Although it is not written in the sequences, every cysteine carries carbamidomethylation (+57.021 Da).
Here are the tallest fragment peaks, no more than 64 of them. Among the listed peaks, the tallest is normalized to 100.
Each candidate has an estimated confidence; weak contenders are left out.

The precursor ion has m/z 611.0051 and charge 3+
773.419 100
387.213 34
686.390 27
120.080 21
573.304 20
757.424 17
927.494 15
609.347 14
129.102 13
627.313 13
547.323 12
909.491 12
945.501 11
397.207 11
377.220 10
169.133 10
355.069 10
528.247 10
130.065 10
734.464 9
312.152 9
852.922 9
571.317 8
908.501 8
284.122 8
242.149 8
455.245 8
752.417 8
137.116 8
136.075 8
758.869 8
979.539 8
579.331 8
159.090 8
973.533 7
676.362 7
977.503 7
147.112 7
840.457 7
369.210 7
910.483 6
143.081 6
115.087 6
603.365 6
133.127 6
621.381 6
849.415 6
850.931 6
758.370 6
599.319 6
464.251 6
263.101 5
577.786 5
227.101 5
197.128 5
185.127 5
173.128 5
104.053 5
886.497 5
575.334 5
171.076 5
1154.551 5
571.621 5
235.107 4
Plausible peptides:
  KEMALLATSLPEGIMVK 0.99
Modified residues: none
Elemental formula: C81H143N19O24S2
Organism: Homo sapiens
Precursor neutral mass: 1829.993 Da
Residues the ladder does not order: K1-L5, G13-I14, M15-V16
Ions assigned:
| m/z | ion |
|---|---|
| 104.05 | M immonium |
| 129.10 | y1-H2O |
| 147.11 | y1 |
| 185.13 | int. AL |
| 227.10 | int. PE |
| 284.12 | int. PEG |
| 377.22 | y3 |
| 387.21 | y7²⁺ |
| 397.21 | int. LPEG |
| 464.25 | b9-H2O²⁺ |
| 528.25 | int. PEGIM |
| 547.32 | y5 |
| 573.30 | b5 |
| 627.31 | int. PEGIMV |
| 676.36 | y6 |
| 686.39 | b6 |
| 757.42 | b7 |
| 773.42 | y7 |
| 840.46 | b8-H2O |
| 886.50 | y8 |
| 927.49 | b9-H2O |
| 945.50 | b9 |
| 973.53 | y9 |

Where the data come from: This sample is of Homo sapiens origin. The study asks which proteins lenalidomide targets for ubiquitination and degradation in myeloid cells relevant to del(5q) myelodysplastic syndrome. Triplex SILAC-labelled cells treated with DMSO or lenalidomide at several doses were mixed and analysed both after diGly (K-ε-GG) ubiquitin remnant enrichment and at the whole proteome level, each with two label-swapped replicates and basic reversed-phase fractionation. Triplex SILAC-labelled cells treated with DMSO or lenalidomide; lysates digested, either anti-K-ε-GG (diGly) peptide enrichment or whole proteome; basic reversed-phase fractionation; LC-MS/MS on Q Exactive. Protease used: trypsin. Fragmentation: HCD.